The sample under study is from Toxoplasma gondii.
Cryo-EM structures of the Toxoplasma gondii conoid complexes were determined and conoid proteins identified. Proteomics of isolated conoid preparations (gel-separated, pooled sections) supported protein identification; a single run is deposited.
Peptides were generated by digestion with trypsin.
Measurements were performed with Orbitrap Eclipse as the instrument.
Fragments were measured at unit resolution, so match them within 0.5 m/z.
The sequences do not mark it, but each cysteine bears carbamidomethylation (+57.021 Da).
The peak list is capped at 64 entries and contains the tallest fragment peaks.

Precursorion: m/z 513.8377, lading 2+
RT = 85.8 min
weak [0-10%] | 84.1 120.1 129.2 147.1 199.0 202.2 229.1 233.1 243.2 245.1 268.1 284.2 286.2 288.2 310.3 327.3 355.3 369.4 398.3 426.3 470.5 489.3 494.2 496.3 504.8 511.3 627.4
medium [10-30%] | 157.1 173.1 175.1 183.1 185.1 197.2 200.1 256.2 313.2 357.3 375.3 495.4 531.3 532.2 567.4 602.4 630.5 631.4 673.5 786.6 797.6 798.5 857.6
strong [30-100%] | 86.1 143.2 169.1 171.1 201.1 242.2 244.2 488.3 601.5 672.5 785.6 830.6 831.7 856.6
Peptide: GLALALLSIR
Estimated probability: 0.99
Modifications: none
Mass error: +1.1 ppm
Bond coverage: 8 of 9
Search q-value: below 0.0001
Protein match: Myosin head (Motor domain) domain-containing protein (TGME49_291020, S8F3J9)
Taxon: Toxoplasma gondii
Order not shown by the fragments: G1-L2
What each peak is:
- y1, 175.1
- y2, 288.2
- y3, 375.3
- y4, 488.3
- y5, 601.5
- y6, 672.5
- y7, 785.6
- y8, 856.6
- b2, 171.1
- b3, 242.2
- b4, 355.3
- b5, 426.3
- y1-H2O, 157.1
- y3-H2O, 357.3
- a2, 143.2
- a4, 327.3
- a5, 398.3
- precursor-H2O++, 504.8
- L/I immonium, 86.1
- y4 isotope, 489.3
- y5 isotope, 602.4
- y6 isotope, 673.5
- y7 isotope, 786.6
- y8 isotope, 857.6